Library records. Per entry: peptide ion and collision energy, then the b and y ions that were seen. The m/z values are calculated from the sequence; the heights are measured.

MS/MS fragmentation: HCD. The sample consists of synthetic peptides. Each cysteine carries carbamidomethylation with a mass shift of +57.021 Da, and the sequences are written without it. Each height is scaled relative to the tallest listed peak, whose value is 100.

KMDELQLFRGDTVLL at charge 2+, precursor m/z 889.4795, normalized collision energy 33
[132.102, 23] y1
[245.186, 67] y2
[260.143, 25] b2
[375.170, 50] b3
[504.212, 18] b4
[617.296, 21] b5
[667.332, 50] b11++
[717.856, 100] b12++
[767.390, 99] b13++
[773.452, 34] y7
[823.932, 40] b14++
[920.520, 47] y8
[1033.604, 51] y9
[1161.663, 73] y10
[1274.747, 22] y11
[1403.789, 20] y12
[1518.816, 18] y13

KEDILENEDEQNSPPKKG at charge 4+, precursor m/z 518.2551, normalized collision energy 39
[204.134, 40] y2
[258.145, 23] b2
[263.671, 7] y5++
[307.187, 3] y6++
[332.229, 12] y3
[364.208, 1] y7++
[373.172, 27] b3
[428.238, 4] y8++
[429.282, 31] y4
[486.256, 85] b4
[492.759, 5] y9++
[526.335, 100] y5
[550.273, 8] y10++
[599.340, 31] b5
[613.367, 18] y6
[614.794, 2] y11++
[671.815, 2] y12++
[672.302, 1] b11++
[727.410, 12] y7
[728.383, 11] b6
[842.425, 3] b7
[855.468, 4] y8
[984.511, 4] y9
[1099.538, 3] y10

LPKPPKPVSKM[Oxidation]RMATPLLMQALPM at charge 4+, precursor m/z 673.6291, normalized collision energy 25
[150.058, 2] y1
[211.144, 3] b2
[247.111, 100] y2
[339.239, 3] b3
[360.195, 2] y3
[630.367, 3] b17+++
[668.062, 16] b18+++
[711.742, 13] b19+++
[754.428, 47] b20+++
[778.107, 77] b21+++
[789.455, 2] b14++
[815.802, 18] b22+++
[839.978, 2] b15++
[916.499, 4] y8
[945.047, 4] b17++
[1001.589, 13] b18++
[1067.109, 8] b19++

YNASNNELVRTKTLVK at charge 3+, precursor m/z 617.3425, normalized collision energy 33
[147.113, 25] y1
[246.181, 19] y2
[278.114, 58] b2
[349.151, 10] b3
[359.265, 7] y3
[423.282, 2] y7++
[460.313, 9] y4
[472.816, 2] y8++
[529.358, 5] y9++
[588.408, 1] y5
[593.880, 5] y10++
[650.901, 12] y11++
[689.456, 3] y6
[707.922, 32] y12++
[751.438, 55] y13++
[786.957, 100] y14++
[843.979, 45] y15++
[845.557, 4] y7
[944.625, 3] y8
[1057.709, 4] y9
[1186.752, 2] y10
[1300.795, 2] y11

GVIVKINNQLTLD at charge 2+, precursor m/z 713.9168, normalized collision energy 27
[134.045, 7] y1
[157.097, 19] b2
[247.129, 100] y2
[270.181, 88] b3
[348.177, 43] y3
[369.250, 37] b4
[419.761, 7] b8++
[461.261, 19] y4
[483.790, 78] b9++
[497.345, 11] b5
[540.332, 26] b10++
[589.319, 5] y5
[590.856, 96] b11++
[610.429, 37] b6
[635.872, 6] y11++
[724.472, 25] b7
[838.515, 20] b8
[930.489, 6] y8
[966.573, 60] b9
[1058.584, 26] y9
[1079.657, 57] b10
[1157.652, 29] y10
[1180.705, 39] b11
[1270.737, 6] y11

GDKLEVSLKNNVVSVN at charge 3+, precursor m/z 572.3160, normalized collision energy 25
[133.061, 100] y1
[232.129, 10] y2
[319.161, 9] y3
[543.277, 12] b5
[599.825, 13] b11++
[642.346, 16] b6
[649.359, 26] b12++
[698.893, 24] b13++
[729.378, 7] b7
[742.409, 21] b14++
[791.944, 20] b15++
[842.462, 11] b8

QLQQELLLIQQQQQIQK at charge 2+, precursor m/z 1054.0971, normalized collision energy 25
[147.113, 6] y1
[242.150, 11] b2
[275.171, 27] y2
[370.208, 22] b3
[388.255, 21] y3
[498.267, 10] b4
[516.314, 19] y4
[627.310, 17] b5
[644.373, 19] y5
[684.404, 1] y11++
[740.394, 25] b6
[772.431, 21] y6
[853.478, 36] b7
[869.497, 1] y14++
[900.490, 32] y7
[933.526, 7] y15++
[966.562, 44] b8
[990.068, 1] y16++
[1028.548, 100] y8
[1079.646, 27] b9
[1141.632, 74] y9
[1207.704, 4] b10
[1254.716, 62] y10
[1335.763, 4] b11
[1367.801, 33] y11
[1463.822, 3] b12
[1480.885, 16] y12
[1591.880, 3] b13
[1609.927, 9] y13
[1719.939, 3] b14
[1737.986, 7] y14
[1833.023, 3] b15
[1866.044, 1] y15
[1961.081, 1] b16

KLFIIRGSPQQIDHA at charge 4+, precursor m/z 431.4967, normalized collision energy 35
[227.114, 52] y2
[228.116, 8] y4++
[242.186, 13] b2
[257.846, 1] b6+++
[292.145, 1] y5++
[305.864, 1] b8+++
[342.141, 45] y3
[389.255, 10] b3
[414.776, 7] b7++
[455.225, 33] y4
[458.292, 100] b8++
[502.339, 6] b4
[506.819, 10] b9++
[570.848, 14] b10++
[583.283, 12] y5
[615.423, 1] b5
[634.877, 1] b11++
[667.862, 1] y12++
[915.577, 3] b8
[1140.689, 1] b10

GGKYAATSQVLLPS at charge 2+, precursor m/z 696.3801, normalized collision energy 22
[106.050, 1] y1
[203.103, 100] y2
[243.145, 1] b3
[316.187, 10] y3
[406.208, 1] b4
[429.271, 1] y4
[432.714, 1] b9++
[477.246, 2] b5
[482.248, 4] b10++
[528.339, 1] y5
[538.790, 11] b11++
[548.283, 3] b6
[595.332, 9] b12++
[643.859, 2] b13++
[649.330, 3] b7
[656.398, 1] y6
[736.362, 1] b8
[743.430, 1] y7
[844.477, 1] y8
[864.421, 1] b9
[915.515, 1] y9
[963.489, 4] b10
[1076.573, 9] b11
[1189.658, 43] b12

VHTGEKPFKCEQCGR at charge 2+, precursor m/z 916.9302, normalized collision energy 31
[175.119, 3] y1
[232.140, 4] y2
[237.135, 60] b2
[338.182, 22] b3
[392.171, 2] y3
[395.204, 4] b4
[520.230, 10] y4
[524.246, 24] b5
[591.263, 2] y9++
[649.272, 4] y5
[652.341, 24] b6
[655.311, 9] y10++
[748.343, 7] y12++
[798.867, 57] y13++
[809.303, 11] y6
[867.396, 31] y14++
[896.462, 3] b8
[937.398, 7] y7
[1084.466, 4] y8
[1181.519, 100] y9
[1309.614, 18] y10
[1313.631, 3] b11
[1438.657, 5] y11
[1495.678, 15] y12
[1596.726, 19] y13

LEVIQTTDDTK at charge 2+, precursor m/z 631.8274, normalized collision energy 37
[147.113, 10] y1
[243.134, 100] b2
[248.160, 24] y2
[342.202, 20] b3
[363.187, 11] y3
[478.214, 9] y4
[579.262, 15] y5
[680.310, 25] y6
[808.368, 12] y7
[921.452, 17] y8
[1020.521, 11] y9